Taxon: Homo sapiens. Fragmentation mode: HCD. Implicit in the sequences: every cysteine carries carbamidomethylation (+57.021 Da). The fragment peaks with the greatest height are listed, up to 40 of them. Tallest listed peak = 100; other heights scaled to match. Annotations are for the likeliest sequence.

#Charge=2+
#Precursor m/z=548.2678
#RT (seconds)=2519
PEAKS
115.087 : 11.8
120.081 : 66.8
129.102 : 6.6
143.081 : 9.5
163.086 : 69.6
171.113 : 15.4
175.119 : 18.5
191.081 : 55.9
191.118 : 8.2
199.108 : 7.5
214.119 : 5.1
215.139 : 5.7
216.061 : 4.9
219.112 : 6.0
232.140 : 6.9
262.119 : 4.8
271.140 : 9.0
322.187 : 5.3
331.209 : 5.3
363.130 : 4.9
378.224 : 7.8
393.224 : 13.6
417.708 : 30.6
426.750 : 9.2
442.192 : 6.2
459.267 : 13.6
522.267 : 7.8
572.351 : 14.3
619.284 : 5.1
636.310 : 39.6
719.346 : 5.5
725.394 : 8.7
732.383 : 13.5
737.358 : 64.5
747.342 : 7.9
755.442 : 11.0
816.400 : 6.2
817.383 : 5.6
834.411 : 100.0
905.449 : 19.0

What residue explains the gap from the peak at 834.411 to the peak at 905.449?
Here the gap is 71.038, a match for alanine (A) with its residue mass of 71.037.

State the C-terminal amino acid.
Arginine (R)

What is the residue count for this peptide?
Its length is 9 residues.

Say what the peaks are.
y(1) +R	175.119
y(2) +F	322.187
y(3) +A	393.224
y(4) +E	522.267
y(5) +N	636.310
y(6) +T	737.358
y(7) +P	834.411
y(7)^2+	417.708
y(8) +A	905.449
b(1) +[+43.0058]-F	191.081
b(2) +A	262.119
y(5)-17	619.284
y(6)-18	719.346
y(7)-18	816.400
y(7)-17	817.383
a(1)	163.086
internal PT-28	171.113
internal AF-28	191.118
internal PT	199.108
internal AF	219.112
internal PTNE	442.192
immonium F	120.081

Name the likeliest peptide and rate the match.
[+43.0058]-FAPTNEAFR
Match confidence: confident
Also possible: n/a

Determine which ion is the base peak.
At m/z 834.411: y(7), corresponding to the last 7 residues (PTNEAFR), charge 1+.

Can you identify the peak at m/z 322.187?
The m/z 322.187 peak is y(2), meaning the last 2 residues (FR), charge 1+.